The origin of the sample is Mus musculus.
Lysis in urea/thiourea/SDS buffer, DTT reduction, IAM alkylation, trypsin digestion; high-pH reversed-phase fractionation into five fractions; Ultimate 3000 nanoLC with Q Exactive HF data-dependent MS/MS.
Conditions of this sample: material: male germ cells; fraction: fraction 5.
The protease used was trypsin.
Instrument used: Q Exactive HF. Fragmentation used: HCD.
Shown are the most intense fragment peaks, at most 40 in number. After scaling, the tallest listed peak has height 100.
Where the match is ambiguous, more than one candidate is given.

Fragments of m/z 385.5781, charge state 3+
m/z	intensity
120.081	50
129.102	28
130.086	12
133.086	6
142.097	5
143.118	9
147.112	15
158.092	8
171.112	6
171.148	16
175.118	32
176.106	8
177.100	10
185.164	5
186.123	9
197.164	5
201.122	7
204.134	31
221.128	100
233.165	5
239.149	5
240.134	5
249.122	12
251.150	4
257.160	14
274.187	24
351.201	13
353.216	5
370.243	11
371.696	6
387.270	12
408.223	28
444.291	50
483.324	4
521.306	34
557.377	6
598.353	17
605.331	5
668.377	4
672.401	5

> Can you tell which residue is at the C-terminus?
R = arginine.

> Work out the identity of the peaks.
y1 +R at 175.118, y2 +V at 274.187, y3 +I at 387.270, y4 +G at 444.291, y5 +L at 557.377, y6 +D at 672.401, b2 +KQ at 257.160, b3 +L at 370.243, b4 +I at 483.324, b5 +D at 598.353, y1-NH3 at 158.092, b2-H2O at 239.149, b2-NH3 at 240.134, b2-H2O 2+ at 120.081, b3-NH3 at 353.216, b4-H2O 2+ at 233.165, int LG-CO at 143.118, int LG at 171.112

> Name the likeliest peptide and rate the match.
1. KQLIDLGIVR [99%]

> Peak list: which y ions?
y1, y2, y3, y4, y5 and y6.